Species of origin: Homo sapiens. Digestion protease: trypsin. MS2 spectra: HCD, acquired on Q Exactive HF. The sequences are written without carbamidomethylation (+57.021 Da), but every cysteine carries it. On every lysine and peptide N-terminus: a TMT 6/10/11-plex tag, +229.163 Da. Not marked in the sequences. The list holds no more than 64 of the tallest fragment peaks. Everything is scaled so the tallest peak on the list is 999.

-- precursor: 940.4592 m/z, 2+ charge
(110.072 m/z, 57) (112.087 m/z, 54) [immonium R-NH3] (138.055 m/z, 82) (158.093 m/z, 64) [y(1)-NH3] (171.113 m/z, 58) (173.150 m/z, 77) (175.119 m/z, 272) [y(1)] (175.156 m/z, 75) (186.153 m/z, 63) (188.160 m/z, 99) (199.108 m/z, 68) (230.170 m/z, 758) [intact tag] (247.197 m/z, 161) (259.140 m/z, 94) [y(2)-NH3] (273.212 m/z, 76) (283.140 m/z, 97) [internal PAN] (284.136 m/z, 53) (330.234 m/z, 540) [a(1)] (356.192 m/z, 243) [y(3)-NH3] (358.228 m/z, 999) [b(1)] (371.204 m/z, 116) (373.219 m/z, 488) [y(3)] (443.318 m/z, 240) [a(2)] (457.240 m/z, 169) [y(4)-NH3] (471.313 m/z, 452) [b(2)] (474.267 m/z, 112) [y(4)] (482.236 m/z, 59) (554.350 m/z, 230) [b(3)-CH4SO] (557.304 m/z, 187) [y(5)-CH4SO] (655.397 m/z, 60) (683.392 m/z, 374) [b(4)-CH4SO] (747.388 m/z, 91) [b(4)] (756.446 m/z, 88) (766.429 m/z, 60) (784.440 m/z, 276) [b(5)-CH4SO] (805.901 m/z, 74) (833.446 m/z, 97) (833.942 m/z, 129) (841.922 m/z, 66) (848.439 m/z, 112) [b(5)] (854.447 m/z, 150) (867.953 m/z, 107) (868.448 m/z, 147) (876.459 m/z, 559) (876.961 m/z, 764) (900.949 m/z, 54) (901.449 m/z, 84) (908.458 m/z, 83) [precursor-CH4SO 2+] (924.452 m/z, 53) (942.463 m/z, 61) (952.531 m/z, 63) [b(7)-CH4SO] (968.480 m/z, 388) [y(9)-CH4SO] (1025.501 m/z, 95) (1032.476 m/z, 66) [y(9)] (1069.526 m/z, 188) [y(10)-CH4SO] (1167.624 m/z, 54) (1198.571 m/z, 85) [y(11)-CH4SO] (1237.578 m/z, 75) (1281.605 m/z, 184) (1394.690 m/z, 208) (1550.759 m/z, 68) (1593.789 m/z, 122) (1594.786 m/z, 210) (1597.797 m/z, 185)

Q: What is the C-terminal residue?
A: It is arginine (R).

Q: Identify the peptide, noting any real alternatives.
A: QLM[+15.9949]ETPANEM[+15.9949]TPTR
Match confidence: confident